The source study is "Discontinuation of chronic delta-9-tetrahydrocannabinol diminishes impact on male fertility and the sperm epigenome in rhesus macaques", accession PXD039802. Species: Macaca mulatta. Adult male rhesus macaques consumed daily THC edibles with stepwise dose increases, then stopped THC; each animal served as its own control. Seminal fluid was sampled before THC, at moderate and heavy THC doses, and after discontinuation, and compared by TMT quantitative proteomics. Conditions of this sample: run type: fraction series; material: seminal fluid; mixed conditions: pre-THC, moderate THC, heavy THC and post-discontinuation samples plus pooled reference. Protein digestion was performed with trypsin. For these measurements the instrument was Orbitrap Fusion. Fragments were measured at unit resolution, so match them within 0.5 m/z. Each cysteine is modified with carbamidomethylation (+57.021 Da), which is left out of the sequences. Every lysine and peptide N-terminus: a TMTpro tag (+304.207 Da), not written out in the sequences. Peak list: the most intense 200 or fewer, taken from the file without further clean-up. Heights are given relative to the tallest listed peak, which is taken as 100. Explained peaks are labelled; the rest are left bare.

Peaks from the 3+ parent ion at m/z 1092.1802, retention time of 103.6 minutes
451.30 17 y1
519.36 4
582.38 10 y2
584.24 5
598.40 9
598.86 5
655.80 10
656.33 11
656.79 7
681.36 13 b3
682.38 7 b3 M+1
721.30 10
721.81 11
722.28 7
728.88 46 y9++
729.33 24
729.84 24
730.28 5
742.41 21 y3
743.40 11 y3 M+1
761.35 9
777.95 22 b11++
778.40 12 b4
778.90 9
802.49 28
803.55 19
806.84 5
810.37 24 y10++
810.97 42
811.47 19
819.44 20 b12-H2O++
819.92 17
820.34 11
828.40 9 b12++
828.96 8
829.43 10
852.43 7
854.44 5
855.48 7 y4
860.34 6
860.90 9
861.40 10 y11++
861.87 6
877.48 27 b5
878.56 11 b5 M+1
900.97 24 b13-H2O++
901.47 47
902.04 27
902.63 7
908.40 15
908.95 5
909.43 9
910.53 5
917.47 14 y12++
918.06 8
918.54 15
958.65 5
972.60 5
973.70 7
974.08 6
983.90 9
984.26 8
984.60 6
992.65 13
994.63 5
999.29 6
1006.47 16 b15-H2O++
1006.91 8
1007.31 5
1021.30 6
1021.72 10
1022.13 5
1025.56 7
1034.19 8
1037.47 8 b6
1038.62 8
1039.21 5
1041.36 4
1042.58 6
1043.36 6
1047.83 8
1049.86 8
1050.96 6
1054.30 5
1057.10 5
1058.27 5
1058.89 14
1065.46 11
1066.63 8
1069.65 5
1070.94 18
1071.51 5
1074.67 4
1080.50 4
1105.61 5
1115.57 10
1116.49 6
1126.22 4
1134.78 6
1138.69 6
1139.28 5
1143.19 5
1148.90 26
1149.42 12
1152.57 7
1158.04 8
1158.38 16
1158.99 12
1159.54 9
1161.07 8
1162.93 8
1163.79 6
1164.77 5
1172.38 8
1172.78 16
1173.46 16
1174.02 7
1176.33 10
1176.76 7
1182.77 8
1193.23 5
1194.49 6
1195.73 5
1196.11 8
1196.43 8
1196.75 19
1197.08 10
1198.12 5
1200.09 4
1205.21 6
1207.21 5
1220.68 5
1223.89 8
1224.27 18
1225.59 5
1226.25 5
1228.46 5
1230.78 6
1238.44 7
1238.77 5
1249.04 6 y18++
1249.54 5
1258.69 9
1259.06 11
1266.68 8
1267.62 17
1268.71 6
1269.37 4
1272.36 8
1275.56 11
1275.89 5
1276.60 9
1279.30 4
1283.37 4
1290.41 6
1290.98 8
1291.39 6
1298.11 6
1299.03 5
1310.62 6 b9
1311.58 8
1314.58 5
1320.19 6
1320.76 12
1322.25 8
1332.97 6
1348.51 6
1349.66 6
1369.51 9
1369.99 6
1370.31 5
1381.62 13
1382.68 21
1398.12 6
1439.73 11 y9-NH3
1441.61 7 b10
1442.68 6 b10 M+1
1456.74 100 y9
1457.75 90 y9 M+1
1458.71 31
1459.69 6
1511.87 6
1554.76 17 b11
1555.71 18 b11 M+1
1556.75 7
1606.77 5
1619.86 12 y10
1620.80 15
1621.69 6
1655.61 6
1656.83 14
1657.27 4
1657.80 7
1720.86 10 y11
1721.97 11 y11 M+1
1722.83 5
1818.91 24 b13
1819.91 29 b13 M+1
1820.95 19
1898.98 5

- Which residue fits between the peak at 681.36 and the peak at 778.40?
  The gap is 97.04, which matches proline (P), residue mass 97.05.

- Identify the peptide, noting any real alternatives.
  * DFNPVCGTDMITYPNECTLCMK | confident, 99%

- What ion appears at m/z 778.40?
  m/z 778.40: b4, the first 4 residues (DFNP), charge 1+.

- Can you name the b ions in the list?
  b3, b4, b5, b6, b9, b10, b11, b12 and b13.